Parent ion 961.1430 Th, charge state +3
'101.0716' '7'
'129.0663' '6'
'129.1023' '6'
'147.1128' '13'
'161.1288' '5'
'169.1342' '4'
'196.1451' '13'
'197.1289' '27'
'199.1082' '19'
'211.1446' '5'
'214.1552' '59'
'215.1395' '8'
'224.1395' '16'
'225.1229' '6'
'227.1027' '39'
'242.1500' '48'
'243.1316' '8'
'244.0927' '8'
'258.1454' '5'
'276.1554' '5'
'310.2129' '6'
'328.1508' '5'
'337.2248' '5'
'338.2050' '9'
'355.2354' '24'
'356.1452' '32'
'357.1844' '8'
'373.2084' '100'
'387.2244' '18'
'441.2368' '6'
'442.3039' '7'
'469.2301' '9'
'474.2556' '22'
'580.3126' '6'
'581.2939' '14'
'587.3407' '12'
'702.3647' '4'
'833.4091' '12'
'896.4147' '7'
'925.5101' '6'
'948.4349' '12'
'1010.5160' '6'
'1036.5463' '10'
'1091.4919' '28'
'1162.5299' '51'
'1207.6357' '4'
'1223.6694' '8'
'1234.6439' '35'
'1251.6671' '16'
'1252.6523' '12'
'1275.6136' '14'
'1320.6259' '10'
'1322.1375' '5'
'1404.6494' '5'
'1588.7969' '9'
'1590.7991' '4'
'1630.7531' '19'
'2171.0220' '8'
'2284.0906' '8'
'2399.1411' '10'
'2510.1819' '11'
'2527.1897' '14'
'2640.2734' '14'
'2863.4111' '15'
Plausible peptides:
#1 QLLQDLGREPTPEEIAE(+14.02)DMDLTPEK [90%]
PTMs: methylation on E17
Chemical formula: C123H201N31O46S
Calculated mass: 2880.4063 Da
Precursor mass error: +0.3 ppm
Cleavages seen: 18 of 24
Protein's organism: Bacillus subtilis
Measured neutral mass: 2880.407 Da
Ions assigned: 373.2084 y3, 214.1552 a2, 1162.5299 y10, 242.1500 b2, 227.1027 int(EP), 1234.6439 b11-NH3, 356.1452 int(PEE), 1091.4919 y9, 197.1289 int(LT-H2O), 355.2354 b3, 474.2556 y4, 199.1082 int(PT), 1630.7531 y14, 224.1395 b2-H2O, 1251.6671 b11, 581.2939 b5-NH3, 1275.6136 y11, 2640.2734 y23, 2527.1897 y22, 147.1128 y1, 833.4091 y7, 587.3407 y5, 948.4349 y8, 2510.1819 y22-NH3, 2399.1411 y21, 1036.5463 b9-NH3, 338.2050 b3-NH3, 1588.7969 b14-H2O, 469.2301 int(PEEI), 2171.0220 y19, 2284.0906 y20, 1223.6694 a11, 244.0927 int(QD), 215.1395 int(LT), 243.1316 int(EI), 101.0716 a1, 129.1023 y1-H2O, 580.3126 b5-H2O, 225.1229 b2-NH3, 441.2368 int(LTPE), 328.1508 int(EPT), 337.2248 b3-H2O, 276.1554 y2, 258.1454 y2-H2O, 1404.6494 y12, 702.3647 y6

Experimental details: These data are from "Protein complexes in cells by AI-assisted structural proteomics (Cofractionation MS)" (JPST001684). Organism: Bacillus subtilis subsp. subtilis str. 168. Digestion protease: trypsin. Instrument of acquisition: Q Exactive.